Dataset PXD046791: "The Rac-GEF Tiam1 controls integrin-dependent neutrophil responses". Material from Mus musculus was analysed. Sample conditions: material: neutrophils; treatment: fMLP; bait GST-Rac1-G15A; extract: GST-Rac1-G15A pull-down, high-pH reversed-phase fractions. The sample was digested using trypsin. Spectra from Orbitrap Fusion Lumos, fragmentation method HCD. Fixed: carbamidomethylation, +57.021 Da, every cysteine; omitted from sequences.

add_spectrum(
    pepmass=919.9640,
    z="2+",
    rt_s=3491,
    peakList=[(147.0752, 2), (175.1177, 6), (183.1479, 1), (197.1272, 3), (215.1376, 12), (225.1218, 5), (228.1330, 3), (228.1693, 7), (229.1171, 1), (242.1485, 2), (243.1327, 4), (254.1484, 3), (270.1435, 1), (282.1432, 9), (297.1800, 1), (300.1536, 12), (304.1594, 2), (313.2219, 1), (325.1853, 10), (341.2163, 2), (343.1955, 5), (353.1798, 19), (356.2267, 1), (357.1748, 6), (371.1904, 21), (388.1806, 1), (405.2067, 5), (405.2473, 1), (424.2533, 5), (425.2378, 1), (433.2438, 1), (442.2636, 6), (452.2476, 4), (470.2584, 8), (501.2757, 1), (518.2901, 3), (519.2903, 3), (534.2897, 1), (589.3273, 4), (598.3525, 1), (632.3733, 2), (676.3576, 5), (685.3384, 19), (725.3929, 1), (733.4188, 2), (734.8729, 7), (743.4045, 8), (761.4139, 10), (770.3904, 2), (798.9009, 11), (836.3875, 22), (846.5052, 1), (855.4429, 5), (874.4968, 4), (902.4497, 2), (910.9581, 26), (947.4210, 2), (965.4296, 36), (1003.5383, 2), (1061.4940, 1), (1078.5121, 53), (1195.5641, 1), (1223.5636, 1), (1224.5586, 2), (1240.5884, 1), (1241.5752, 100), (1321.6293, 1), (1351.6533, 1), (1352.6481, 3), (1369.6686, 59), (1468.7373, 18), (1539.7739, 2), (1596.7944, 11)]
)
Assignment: EIGAVKYLECSALTQ(deam)R
Chance of being right: 0.99
Modifications: deamidation on Q15
Chemical formula: C79H131N21O27S
Precursor mass error: -6.0 ppm
Bonds covered: 15 of 15
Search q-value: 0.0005
From protein: Ras-related C3 botulinum toxin substrate 1 (Rac1, P63001)
Protein's organism: Mus musculus
Measured neutral mass: 1837.913 Da
Peaks accounted for:
175.12,y1
215.14,a2
225.12,b2-H2O
228.13,int(GAV)
228.17,int(VK)
242.15,int(IGA)
243.13,b2
282.14,b3-H2O
300.15,b3
304.16,y2
341.22,int(IGAV)
343.20,a4
353.18,b4-H2O
356.23,int(GAVK)
371.19,b4
388.18,y3-NH3
405.21,y3
405.25,int(KYL)
442.26,a5
452.25,b5-H2O
470.26,b5
518.29,y4
534.29,int(KYLE)
589.33,y5
598.35,b6
676.36,y6
685.34,y11^2+
733.42,a7
734.87,y12^2+
743.40,b7-H2O
761.41,b7
770.39,y13^2+
798.90,y14^2+
836.39,y7
846.51,a8
855.44,y15^2+
874.50,b8
910.96,prec-H2O^2+
947.42,y8-H2O
965.43,y8
1003.54,b9
1061.49,y9-NH3
1078.51,y9
1223.56,y10-H2O
1224.56,y10-NH3
1241.58,y10
1321.63,b12
1351.65,y11-H2O
1352.65,y11-NH3
1369.67,y11
1468.74,y12
1539.77,y13
1596.79,y14